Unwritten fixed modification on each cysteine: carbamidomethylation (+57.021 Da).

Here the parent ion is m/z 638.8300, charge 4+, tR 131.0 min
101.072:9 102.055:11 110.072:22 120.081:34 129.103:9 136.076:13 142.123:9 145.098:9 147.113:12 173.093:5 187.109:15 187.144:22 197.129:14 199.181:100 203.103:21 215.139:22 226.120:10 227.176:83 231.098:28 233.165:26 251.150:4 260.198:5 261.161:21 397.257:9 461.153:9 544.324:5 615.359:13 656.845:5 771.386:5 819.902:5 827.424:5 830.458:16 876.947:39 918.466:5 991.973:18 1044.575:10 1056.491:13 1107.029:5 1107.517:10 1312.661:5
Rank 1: LLLTEDDPQSQHMTLSQAFHLK
Confidence in the match: 99%
Mods: none; Molecular formula: C112H178N30O36S; Precursor mass error: +6.6 ppm; Explained intensity: 82%; Measured neutral mass: 2551.291 Da; Order taken from the database: P8-Q11, H12-M13, T14-L15, S16-Q17
Ions assigned: 101.07 imm(Q), 102.06 imm(E), 110.07 imm(H), 120.08 imm(F), 129.10 y1-H2O, 147.11 y1, 187.14 internal LT-CO, 197.13 internal LT-H2O, 199.18 a2, 203.10 internal TE-CO, 215.14 internal LT, 226.12 internal PQ, 227.18 b2, 231.10 internal TE, 251.15 internal HL, 260.20 y2, 397.26 y3, 461.15 internal TEDD, 544.32 y4, 615.36 y5, 656.85 y11(2+), 819.90 y14-NH3(2+), 830.46 y7, 876.95 y15(2+), 991.97 y17(2+), 1044.58 y9, 1056.49 y18(2+), 1107.03 y19(2+), 1312.66 y11

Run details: Species sampled: Homo sapiens. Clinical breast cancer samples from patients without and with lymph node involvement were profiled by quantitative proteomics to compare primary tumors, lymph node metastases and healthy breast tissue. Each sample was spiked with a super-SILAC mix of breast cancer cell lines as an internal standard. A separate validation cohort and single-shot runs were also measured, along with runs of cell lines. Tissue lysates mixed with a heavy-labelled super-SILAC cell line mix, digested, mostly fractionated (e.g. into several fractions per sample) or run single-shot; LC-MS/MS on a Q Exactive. The sample: strain: MCF7; material: cell line. MS/MS fragmentation: HCD.